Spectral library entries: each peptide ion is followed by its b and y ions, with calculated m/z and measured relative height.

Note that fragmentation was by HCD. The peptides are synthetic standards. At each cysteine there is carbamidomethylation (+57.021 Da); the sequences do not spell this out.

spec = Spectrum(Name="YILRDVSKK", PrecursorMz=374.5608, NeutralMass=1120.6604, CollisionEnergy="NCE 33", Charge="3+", mz_array=[147.113,275.208,277.155,362.240,366.722,423.264,461.308,479.806,576.335,661.367,732.436,845.520], intensity_array=[10000,1610,571,1769,422,9307,1039,6704,798,865,494,836], label=["y1+","y2+","b2+","y3+","y6++","y7++","y4+","y8++","y5+","b5+","y6+","y7+"])

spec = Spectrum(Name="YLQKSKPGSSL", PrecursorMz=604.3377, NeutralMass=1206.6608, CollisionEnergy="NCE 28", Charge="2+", mz_array=[132.102,219.134,277.155,402.235,405.213,460.240,466.264,495.274,522.806,533.308,538.790,588.335,620.340,675.367,748.435,803.462,931.521,989.541,1044.605,1076.573], intensity_array=[418,1019,6211,246,3657,8120,6069,514,5576,849,1220,2469,1340,9561,1234,10000,6909,378,366,251], label=["y1+","y2+","b2+","y8++","b3+","y5+","y9++","b9++","y10++","b4+","b10++","y6+","b5+","y7+","b6+","y8+","y9+","b9+","y10+","b10+"])

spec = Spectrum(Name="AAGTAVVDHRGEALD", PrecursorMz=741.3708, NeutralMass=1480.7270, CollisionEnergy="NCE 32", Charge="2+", mz_array=[134.045,143.081,200.103,372.188,555.781,582.791,670.334,705.852,797.390,912.417,1011.485,1110.554,1181.591], intensity_array=[1157,1366,1707,2930,1837,2386,3557,2203,7642,5864,10000,4849,2998], label=["y1+","b2+","b3+","b5+","y10++","b12++","y13++","y14++","y7+","y8+","y9+","y10+","y11+"])

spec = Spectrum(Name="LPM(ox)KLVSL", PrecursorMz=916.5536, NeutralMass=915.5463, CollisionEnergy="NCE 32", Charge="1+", mz_array=[211.144,219.134,358.180,486.274,559.381,599.359,698.427,706.417,785.459,803.470], intensity_array=[2815,510,1305,9419,3149,10000,7109,453,1229,2133], label=["b2+","y2+","b3+","b4+","y5+","b5+","b6+","y6+","b7+","y7+"])

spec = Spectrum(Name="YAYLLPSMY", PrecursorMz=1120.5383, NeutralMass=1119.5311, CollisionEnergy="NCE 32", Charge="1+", mz_array=[182.081,235.108,313.122,398.171,400.154,497.206,511.255,610.291,624.339,721.392], intensity_array=[526,4126,2712,10000,856,5405,1973,871,184,32], label=["y1+","b2+","y2+","b3+","y3+","y4+","b4+","y5+","b5+","b6+"])

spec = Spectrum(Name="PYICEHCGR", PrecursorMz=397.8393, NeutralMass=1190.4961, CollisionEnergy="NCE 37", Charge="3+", mz_array=[175.119,232.140,261.123,265.119,329.640,374.207,392.171,409.655,466.197,529.230,658.273,818.303,931.387], intensity_array=[1991,2122,1437,2646,107,288,5942,2482,383,7129,4402,10000,1187], label=["y1+","y2+","b2+","y4++","y5++","b3+","y3+","y6++","y7++","y4+","y5+","y6+","y7+"])

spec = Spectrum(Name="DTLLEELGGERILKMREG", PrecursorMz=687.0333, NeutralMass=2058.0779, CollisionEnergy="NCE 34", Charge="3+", mz_array=[181.095,217.082,330.166,361.183,443.250,492.223,501.797,566.319,572.293,594.830,620.318,623.340,679.882,701.335,733.403,744.404,808.925,814.419,846.487,865.467,922.009], intensity_array=[55,2783,1771,127,425,173,522,122,164,543,205,2849,2705,98,183,4241,10000,77,168,8257,2318], label=["y3++","b2+","b3+","y3+","b4+","y4+","y8++","y9++","b5+","y10++","y5+","y11++","y12++","b6+","y6+","y13++","y14++","b7+","y7+","y15++","y16++"])